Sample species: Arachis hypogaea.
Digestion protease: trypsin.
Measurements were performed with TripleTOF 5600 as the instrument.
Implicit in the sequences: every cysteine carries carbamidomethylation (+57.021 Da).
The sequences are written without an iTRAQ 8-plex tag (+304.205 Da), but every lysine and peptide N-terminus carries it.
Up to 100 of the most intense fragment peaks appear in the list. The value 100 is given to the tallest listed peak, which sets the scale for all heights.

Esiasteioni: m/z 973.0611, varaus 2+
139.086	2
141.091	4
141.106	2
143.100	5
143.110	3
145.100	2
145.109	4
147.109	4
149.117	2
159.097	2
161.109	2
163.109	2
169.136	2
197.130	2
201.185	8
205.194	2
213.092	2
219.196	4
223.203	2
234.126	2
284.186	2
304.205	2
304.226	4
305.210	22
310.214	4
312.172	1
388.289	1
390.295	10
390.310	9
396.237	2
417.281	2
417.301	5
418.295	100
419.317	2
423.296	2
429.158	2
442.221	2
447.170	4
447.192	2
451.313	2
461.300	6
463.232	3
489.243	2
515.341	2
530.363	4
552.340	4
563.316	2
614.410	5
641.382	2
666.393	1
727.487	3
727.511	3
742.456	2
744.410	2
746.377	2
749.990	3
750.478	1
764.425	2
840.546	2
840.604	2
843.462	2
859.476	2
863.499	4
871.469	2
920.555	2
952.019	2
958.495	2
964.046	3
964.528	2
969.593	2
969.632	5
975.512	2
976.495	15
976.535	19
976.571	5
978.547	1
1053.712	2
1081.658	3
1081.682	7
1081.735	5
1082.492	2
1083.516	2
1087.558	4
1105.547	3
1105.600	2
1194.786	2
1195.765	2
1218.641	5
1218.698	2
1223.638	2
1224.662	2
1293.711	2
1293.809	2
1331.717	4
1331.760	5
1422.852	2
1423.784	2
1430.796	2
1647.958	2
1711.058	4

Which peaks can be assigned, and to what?
169.136 (internal PV-CO), 197.130 (internal PV), 305.210 (cleaved tag), 310.214 (internal PVI), 390.295 (a1), 418.295 (b1), 423.296 (internal PVIL), 429.158 (y4-H2O), 447.170 (y4), 515.341 (b2), 530.363 (internal PK), 552.340 (internal PVILE), 614.410 (b3), 666.393 (y9++), 727.511 (b4), 749.990 (b8++), 764.425 (y11++), 840.604 (b5), 871.469 (internal PKPDE), 920.555 (b11++), 958.495 (y6-H2O), 964.046 (precursor-H2O++), 964.528 (precursor-NH3++), 969.632 (b6), 976.535 (y6), 1087.558 (y7-H2O), 1105.547 (y7), 1218.641 (y8), 1331.717 (y9), 1430.796 (y10), 1711.058 (b10)

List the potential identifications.
1. IPVILEPKPDES (high, 99%)

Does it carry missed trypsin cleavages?
No missed cleavages.

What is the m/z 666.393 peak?
The peak at m/z 666.393 belongs to y9++, i.e. the last 9 residues (ILEPKPDES), charge 2+.

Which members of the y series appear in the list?
y4, y6, y7, y8, y9, y10 and y11.